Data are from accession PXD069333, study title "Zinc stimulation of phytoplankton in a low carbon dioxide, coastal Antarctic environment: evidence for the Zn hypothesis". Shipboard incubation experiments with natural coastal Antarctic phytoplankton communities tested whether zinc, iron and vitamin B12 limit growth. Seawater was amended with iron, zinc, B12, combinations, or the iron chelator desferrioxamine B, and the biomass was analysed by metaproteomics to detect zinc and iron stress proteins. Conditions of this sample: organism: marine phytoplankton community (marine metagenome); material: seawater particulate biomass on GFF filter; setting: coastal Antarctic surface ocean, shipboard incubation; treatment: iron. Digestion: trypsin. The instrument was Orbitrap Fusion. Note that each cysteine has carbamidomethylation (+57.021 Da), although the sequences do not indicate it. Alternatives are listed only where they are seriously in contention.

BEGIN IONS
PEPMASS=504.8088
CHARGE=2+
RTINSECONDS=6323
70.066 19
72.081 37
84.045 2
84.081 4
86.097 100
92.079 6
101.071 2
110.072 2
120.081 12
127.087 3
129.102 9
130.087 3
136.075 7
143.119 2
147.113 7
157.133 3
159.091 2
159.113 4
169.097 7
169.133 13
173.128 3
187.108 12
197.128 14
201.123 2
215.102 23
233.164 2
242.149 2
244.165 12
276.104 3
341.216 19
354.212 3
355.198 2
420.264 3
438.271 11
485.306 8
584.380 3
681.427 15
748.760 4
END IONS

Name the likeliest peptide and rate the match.
1) VDLPVLQPK, 99%

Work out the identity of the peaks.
{"y1+": 147.113, "y2+": 244.165, "y4+": 485.306, "y5+": 584.380, "y6+": 681.427, "y6++": 341.216, "b2+": 215.102, "y1-H2O+": 129.102, "y1-NH3+": 130.087, "y3-H2O+": 354.212, "y3-NH3+": 355.198, "a2+": 187.108, "internal-PV-CO": 169.133, "internal-PV": 197.128, "internal-LQ": 242.149, "internal-PVLQ": 438.271, "imm P": 70.066, "imm V": 72.081, "imm Q-NH3": 84.045, "imm K-NH3": 84.081, "imm L/I": 86.097, "imm Q": 101.071}

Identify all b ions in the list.
b2.